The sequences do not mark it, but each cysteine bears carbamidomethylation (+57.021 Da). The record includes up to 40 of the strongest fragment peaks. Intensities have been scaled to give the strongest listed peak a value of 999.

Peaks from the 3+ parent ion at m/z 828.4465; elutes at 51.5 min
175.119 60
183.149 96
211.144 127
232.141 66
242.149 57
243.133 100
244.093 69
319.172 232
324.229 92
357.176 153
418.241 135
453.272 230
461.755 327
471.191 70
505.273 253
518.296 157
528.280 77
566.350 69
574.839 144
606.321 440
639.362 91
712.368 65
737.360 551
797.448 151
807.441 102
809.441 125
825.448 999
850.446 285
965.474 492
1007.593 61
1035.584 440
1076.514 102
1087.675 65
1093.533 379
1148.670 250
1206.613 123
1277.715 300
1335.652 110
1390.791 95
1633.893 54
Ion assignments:
ion	m/z
y1 +R	175.119
y2 +G	232.141
y3 +S	319.172
y4 +V	418.241
y5 +S	505.273
y6 +T	606.321
y7 +M	737.360
y8 +I	850.446
y9 +D	965.474
y10 +Q	1093.533
y11 +L	1206.613
y12 +E	1335.652
b4	528.280
b6 +PS	712.368
b7 +L	825.448
b8 2+ +P	461.755
b9 +L	1035.584
b9 2+	518.296
b10 +L	1148.670
b10 2+	574.839
b11 +E	1277.715
b11 2+	639.362
b12 +L	1390.791
b14 +QD	1633.893
y10-NH3	1076.514
b7-H2O	807.441
a7	797.448
a9	1007.593
int. LP-CO	183.149
int. LP	211.144
int. LQ	242.149
int. LE	243.133
int. QD	244.093
int. LPL	324.229
int. LQD	357.176
int. PLLE	453.272
Peptide call: [+42.0106]-TLRDPSLPLLELQDIMTSVSGR
Probability correct: 0.80
Could also be: other (confidence 0.20)

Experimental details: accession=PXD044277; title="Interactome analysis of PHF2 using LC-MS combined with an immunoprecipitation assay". Species sampled: Homo sapiens. Experimental condition: strain: HepG2; material: cells; genotype: overexpression of Flag/SBP-tagged PHF2; extract: streptavidin affinity pull-down; treatment: bait: Flag/SBP-PHF2. Proteins were digested with trypsin. Acquired on Q Exactive with HCD.